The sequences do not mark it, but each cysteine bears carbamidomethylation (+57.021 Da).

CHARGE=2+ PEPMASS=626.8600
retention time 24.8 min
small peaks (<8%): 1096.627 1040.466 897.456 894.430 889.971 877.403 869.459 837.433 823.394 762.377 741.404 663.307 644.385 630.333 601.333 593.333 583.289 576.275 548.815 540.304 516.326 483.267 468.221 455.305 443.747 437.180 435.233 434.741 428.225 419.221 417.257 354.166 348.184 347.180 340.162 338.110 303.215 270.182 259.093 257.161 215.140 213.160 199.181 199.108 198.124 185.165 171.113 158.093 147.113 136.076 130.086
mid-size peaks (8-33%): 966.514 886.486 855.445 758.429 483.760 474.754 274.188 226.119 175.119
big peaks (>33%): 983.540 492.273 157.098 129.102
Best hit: (carb)-IIPQNQVNRK - 0.99
Mass error: +0.5 ppm; Bond coverage: 9 of 9; Neutral mass: 1251.705 Da; Residues the ladder does not order: none
Ions assigned:
| m/z | ion |
|---|---|
| 983.540 | y8 |
| 492.273 | y8++ |
| 157.098 | b1 |
| 129.102 | a1 |
| 758.429 | y6 |
| 226.119 | int. PQ |
| 886.486 | y7 |
| 483.760 | y8-NH3++ |
| 966.514 | y8-NH3 |
| 548.815 | y9++ |
| 147.113 | y1 |
| 516.326 | y4 |
| 435.233 | y7-NH3++ |
| 443.747 | y7++ |
| 644.385 | y5 |
| 270.182 | b2 |
| 741.404 | y6-NH3 |
| 198.124 | int. PQ-CO |
| 417.257 | y3 |
| 468.221 | int. PQNQ |
| 340.162 | int. PQN |
| 130.086 | y1-NH3 |
| 869.459 | y7-NH3 |
| 1096.627 | y9 |
| 303.215 | y2 |
| 540.304 | y9-NH3++ |

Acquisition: The biological source of the sample is Homo sapiens. Sample conditions: clinical group: histologically normal; time: adult; material: monocytes; extract: basic reversed-phase peptide fractionation; method: basic reversed-phase fractionation, LTQ Orbitrap Elite; fraction: 07. The spectra were recorded with HCD fragmentation.